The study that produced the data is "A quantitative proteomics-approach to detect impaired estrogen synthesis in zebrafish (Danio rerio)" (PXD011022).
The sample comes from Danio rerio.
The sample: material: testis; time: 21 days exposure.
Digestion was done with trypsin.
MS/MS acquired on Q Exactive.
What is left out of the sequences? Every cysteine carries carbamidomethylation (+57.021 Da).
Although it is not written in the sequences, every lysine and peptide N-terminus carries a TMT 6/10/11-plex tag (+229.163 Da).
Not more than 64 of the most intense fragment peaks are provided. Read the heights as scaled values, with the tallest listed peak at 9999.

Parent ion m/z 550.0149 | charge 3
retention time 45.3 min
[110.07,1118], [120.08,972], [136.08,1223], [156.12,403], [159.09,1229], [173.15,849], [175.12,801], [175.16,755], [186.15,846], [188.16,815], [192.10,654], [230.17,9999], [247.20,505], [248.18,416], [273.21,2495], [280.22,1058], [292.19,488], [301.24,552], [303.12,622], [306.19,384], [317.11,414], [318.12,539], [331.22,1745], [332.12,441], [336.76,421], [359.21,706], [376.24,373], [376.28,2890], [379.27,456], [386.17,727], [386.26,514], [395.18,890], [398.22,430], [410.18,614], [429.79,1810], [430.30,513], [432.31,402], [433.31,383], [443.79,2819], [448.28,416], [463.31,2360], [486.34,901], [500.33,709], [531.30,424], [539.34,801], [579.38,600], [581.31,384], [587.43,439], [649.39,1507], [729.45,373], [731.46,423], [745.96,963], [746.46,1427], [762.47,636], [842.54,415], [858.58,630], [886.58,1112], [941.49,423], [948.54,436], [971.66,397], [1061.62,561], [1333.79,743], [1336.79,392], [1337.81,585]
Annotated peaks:
| m/z | ion |
|---|---|
| 376.28 | y1 +K |
| 463.31 | y2 +S |
| 649.39 | y3 +W |
| 762.47 | y4 +L |
| 948.54 | y6 +GE |
| 1061.62 | y7 +L |
| 587.43 | b1 +K |
| 379.27 | b3 2+ +LG |
| 886.58 | b4 +E |
| 443.79 | b4 2+ |
| 500.33 | b5 2+ +L |
| 858.58 | a4 |
| 159.09 | W immonium |
| 230.17 | intact tag |
Possible peptides:
1) KLGELWSK - almost certain
Molecular formula: C69[13C]12H133N14[15N]3O18
Theoretical neutral mass: 1647.0328 Da
Precursor error: -6.0 ppm
Share of listed intensity explained: 42%
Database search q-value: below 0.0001
Protein: High mobility group protein B2 (hmgb2b, Q66IB6)
Position in protein: 130-137
Species: Danio rerio
Observed mass: 1647.023 Da
Order not shown by the fragments: none